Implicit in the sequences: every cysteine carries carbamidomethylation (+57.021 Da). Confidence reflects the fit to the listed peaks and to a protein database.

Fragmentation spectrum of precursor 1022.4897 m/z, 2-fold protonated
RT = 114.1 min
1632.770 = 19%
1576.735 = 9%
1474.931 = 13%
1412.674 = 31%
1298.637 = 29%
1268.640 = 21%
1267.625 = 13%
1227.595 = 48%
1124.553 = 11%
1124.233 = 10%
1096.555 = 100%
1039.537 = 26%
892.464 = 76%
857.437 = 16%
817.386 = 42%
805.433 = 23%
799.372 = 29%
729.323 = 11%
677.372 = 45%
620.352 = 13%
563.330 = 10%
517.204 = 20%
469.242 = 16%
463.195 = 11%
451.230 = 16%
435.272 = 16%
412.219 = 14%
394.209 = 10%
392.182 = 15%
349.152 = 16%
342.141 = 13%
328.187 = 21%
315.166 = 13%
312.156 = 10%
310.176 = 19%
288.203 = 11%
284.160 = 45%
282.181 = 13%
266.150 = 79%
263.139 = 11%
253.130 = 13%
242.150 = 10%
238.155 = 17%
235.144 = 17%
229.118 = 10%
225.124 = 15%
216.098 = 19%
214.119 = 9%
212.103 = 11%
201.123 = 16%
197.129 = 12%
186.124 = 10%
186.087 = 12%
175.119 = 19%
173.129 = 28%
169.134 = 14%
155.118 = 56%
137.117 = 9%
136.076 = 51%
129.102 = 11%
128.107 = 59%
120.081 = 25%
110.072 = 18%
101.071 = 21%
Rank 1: [Acetyl]-LQQGYNAMGFSQGGQFLR
Reliability: very strong
Runners-up: none in contention
Modifications: acetylation on the N-terminus
Formula: C90H134N26O27S
Theoretical neutral mass: 2042.9632 Da
Error: +0.8 ppm
Intensity explained: 65%
Bonds covered: 16 of 17
Species: Homo sapiens
Residues whose order the peaks leave open: L1-Q2
Explained peaks: {"immonium Q": 101.071, "immonium F": 120.081, "a1": 128.107, "immonium Y": 136.076, "y1": 175.119, "internal QG": 186.087, "internal SQ": 216.098, "b2-H2O": 266.150, "b2": 284.160, "y2": 288.203, "internal QGY": 349.152, "b3-H2O": 394.209, "b3": 412.219, "y3": 435.272, "b4-H2O": 451.230, "internal QGYN": 463.195, "b4": 469.242, "y4": 563.330, "y5": 620.352, "y6": 677.372, "b6-NH3": 729.323, "b7-H2O": 799.372, "y7": 805.433, "b7": 817.386, "y8": 892.464, "y9": 1039.537, "y10": 1096.555, "y11": 1227.595, "y12": 1298.637, "y13": 1412.674, "y15": 1632.770}

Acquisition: The material is from Homo sapiens. Experimental condition: strain: SH-SY5Y; material: cells; genotype: tetracycline-inducible TrkA expression, induced; treatment: NGF, unstimulated control (SILAC mix); method: Q Exactive, triple SILAC labelling; extract: whole proteome, fractionated; silac time points: 0, 24, 48 h; fraction: F8. The digest was prepared with trypsin. Method used for fragmentation: HCD.